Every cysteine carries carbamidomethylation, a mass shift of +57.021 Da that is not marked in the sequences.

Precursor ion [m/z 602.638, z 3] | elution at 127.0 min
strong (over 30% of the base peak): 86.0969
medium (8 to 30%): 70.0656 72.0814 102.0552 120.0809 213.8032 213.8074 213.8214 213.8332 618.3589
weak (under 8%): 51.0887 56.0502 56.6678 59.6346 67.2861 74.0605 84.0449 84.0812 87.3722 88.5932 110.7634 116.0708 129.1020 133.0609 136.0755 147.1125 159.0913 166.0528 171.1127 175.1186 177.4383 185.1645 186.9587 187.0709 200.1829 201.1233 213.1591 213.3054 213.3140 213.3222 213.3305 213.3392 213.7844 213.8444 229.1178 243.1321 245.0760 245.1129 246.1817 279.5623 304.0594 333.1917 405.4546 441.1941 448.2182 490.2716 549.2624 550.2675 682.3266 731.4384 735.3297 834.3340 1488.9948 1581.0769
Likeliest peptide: VLGIM(+15.99)ALLDEGETDWK
Conf.: 90%
Modifications: oxidation on M5 | Cleavages seen: 6 of 15 | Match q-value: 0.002 | Source protein: Inorganic pyrophosphatase (CNAG_02545, J9VM09) | Position in protein: 162-177 | Precursor neutral mass: 1804.892 Da
Fragment assignments: 86.0969 imm. L/I; 72.0814 imm. V; 102.0552 imm. E; 185.1645 a2; 333.1917 y2; 213.1591 b2; 735.3297 y6; 147.1125 y1; 129.1020 y1-H2O; 84.0812 imm. K-NH3; 549.2624 y4; 74.0605 y1^2+; 84.0449 imm. E-H2O; 159.0913 imm. W; 448.2182 y3

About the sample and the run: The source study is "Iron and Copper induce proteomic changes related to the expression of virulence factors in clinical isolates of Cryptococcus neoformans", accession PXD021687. Sample from Cryptococcus neoformans VNI. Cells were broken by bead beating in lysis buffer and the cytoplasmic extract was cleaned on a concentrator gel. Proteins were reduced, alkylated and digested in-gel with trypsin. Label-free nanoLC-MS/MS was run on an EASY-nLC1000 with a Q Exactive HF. The sample: strain: clinical isolate 2807 (VNI); material: cytoplasmic protein extract of yeast cells; medium: minimal medium. Proteins were digested with trypsin. Spectrometer: Q Exactive HF.